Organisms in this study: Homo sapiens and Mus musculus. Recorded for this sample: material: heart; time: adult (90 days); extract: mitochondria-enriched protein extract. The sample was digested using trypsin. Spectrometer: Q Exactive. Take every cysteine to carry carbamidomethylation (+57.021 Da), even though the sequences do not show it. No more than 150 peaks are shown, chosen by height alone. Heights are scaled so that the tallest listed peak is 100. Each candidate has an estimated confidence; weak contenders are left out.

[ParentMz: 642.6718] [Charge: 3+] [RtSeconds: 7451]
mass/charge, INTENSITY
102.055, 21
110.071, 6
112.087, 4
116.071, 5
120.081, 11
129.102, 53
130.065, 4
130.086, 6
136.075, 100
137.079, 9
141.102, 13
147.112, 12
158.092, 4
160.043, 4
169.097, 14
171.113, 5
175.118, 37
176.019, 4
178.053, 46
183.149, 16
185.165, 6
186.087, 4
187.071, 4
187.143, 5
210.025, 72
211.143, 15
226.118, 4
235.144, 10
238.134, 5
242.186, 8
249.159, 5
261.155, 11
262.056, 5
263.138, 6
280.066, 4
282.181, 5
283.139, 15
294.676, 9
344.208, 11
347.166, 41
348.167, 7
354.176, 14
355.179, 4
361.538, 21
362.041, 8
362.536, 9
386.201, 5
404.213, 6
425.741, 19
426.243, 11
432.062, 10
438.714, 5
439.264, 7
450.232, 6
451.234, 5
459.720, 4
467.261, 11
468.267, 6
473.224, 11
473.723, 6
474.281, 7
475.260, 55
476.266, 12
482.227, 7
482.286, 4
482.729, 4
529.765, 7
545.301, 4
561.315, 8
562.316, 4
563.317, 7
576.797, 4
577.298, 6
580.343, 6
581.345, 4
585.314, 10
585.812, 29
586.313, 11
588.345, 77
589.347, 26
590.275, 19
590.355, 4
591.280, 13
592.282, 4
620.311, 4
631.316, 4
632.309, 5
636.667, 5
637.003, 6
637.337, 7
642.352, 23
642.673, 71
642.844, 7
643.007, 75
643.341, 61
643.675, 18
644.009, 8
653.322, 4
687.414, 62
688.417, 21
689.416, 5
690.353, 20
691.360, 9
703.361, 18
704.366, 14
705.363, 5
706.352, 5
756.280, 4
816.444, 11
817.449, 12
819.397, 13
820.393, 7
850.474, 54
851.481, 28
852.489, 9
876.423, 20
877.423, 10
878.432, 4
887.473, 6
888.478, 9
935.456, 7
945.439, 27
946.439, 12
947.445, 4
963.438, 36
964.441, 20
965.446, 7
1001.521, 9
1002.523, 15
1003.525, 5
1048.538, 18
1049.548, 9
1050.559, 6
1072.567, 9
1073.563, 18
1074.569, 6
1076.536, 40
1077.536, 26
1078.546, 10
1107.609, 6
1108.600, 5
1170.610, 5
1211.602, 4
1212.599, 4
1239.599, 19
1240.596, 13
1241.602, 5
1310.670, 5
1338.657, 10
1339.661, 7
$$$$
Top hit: RLGFSEEGSLYVLKGDR
Reliability: 99%
Other possibilities: none
Formula: C85H136N24O27
Calculated monoisotopic mass: 1925.0007 Da
Error: -3.7 ppm
Intensity explained: 60%
Backbone bonds with an ion: 12 of 16
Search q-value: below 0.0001
Protein match: Calsequestrin-2 (Casq2, O09161)
Observed mass: 1924.994 Da
Stretches of unproven order: R1-F4, G15-D16
Annotated peaks: 175.12 y1; 347.17 y3; 475.26 y4; 238.13 y4 2+; 588.35 y5; 294.68 y5 2+; 687.41 y6; 344.21 y6 2+; 850.47 y7; 425.74 y7 2+; 482.29 y8 2+; 1107.61 y10; 474.28 b4; 561.32 b5; 690.35 b6; 819.40 b7; 876.42 b8; 438.71 b8 2+; 482.23 b9 2+; 1076.54 b10; 1239.60 b11; 1338.66 b12; 158.09 y1-NH3; 545.30 y10-H2O 2+; 945.44 b9-H2O; 473.22 b9-H2O 2+; 529.77 b10-H2O 2+; 1048.54 a10; 1211.60 a11; 1310.67 a12; 636.67 prec-H2O 3+; 642.67 prec 3+; 171.11 internal-LG; 187.07 internal-EG; 235.14 internal-YV-CO; 242.19 internal-LK; 263.14 internal-YV; 102.06 Imm-E; 112.09 Imm-R-NH3; 120.08 Imm-F; 136.08 Imm-Y; 137.08 Imm-Y iso1; 348.17 y3 iso1; 426.24 y7 2+ iso1; 473.72 b9-H2O 2+ iso1; 476.27 y4 iso1; 482.73 b9 2+ iso1; 562.32 b5 iso1; 589.35 y5 iso1; 590.36 y5 iso2; 637.00 prec-H2O 3+ iso1; 637.34 prec-H2O 3+ iso2; 643.01 prec 3+ iso1; 643.34 prec 3+ iso2; 643.68 prec 3+ iso3; 688.42 y6 iso1; 689.42 y6 iso2; 691.36 b6 iso1; 851.48 y7 iso1; 852.49 y7 iso2; 877.42 b8 iso1; 878.43 b8 iso2; 946.44 b9-H2O iso1; 947.45 b9-H2O iso2; 1049.55 a10 iso1; 1050.56 a10 iso2; 1077.54 b10 iso1; 1078.55 b10 iso2; 1212.60 a11 iso1; 1240.60 b11 iso1; 1241.60 b11 iso2; 1339.66 b12 iso1